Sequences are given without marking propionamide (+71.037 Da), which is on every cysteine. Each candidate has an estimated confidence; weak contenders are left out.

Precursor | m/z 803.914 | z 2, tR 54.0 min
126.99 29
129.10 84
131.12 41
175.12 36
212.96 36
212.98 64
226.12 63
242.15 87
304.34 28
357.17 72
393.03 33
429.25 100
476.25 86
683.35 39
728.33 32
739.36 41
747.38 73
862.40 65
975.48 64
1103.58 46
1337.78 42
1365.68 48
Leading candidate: LQDFKLDFGNPQGK (99%)
Calculated mass: 1605.8151 Da; Cleavages seen: 7 of 13; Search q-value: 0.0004; Protein match: Gamma-glutamylcyclotransferase (GGCT, Q32LE4); Observed mass: 1605.813 Da; Stretches of unproven order: L1-Q2, F8-N10, P11-K14
Marked peaks:
129.10,y1-H2O
226.12,internal-PQ
242.15,b2
357.17,b3
429.25,y4
683.35,y12²⁺
747.38,y7
862.40,y8
975.48,y9
1103.58,y10
1365.68,y12

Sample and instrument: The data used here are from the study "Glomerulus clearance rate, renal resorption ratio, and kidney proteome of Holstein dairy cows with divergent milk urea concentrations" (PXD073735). Sample from Bos taurus. Sample conditions: strain: German Holstein; material: kidney cortex and medulla; medium: total mixed ration, 15% crude protein. The peptides come from proteins digested with trypsin. Instrument = Q Exactive HF.